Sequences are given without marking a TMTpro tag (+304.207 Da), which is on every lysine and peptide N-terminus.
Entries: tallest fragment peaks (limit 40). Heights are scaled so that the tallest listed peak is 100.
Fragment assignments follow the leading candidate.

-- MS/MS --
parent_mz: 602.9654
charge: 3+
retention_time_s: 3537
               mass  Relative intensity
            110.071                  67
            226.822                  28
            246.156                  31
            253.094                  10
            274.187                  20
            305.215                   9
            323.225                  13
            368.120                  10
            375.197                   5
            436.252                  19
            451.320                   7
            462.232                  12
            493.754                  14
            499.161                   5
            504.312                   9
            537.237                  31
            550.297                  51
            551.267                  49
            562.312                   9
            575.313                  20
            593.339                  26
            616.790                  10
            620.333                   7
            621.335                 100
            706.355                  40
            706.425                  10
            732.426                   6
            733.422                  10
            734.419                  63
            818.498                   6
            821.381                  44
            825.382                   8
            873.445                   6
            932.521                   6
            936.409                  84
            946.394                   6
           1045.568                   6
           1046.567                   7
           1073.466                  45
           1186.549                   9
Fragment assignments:
imm. H: 110.071
y(2): 246.156
int HD: 253.094
intact tag: 305.215
int HDD: 368.120
y(3): 375.197
b(1): 436.252
y(4): 462.232
b(6)²⁺: 493.754
int HDDM: 499.161
y(9)²⁺: 537.237
b(2): 550.297
b(7)²⁺: 551.267
y(5): 575.313
a(3): 593.339
b(8)²⁺: 616.790
b(3): 621.335
y(6): 706.355
a(4): 706.425
b(4): 734.419
y(7): 821.381
y(8): 936.409
y(9): 1073.466
y(10): 1186.549
Best match: MNALHDDMLSEAR (0.99)
PTMs: only the fixed ones; Formula: C68[13C]7H124N20[15N]2O25S2; Explained intensity: 83%; Bond coverage: 11 of 12; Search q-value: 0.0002; Species: Bdellovibrio bacteriovorus; Measured neutral mass: 1805.874 Da; Residues whose order the peaks leave open: A12-R13

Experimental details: organism=Bdellovibrio bacteriovorus HD100. Recorded for this sample: strain: HD100 and K-12 MG1655; material: cell pellet; genotype: wild type; medium: Ca/HEPES buffer. Protein digestion was performed with trypsin. Measurements were performed with Orbitrap Fusion Lumos as the instrument.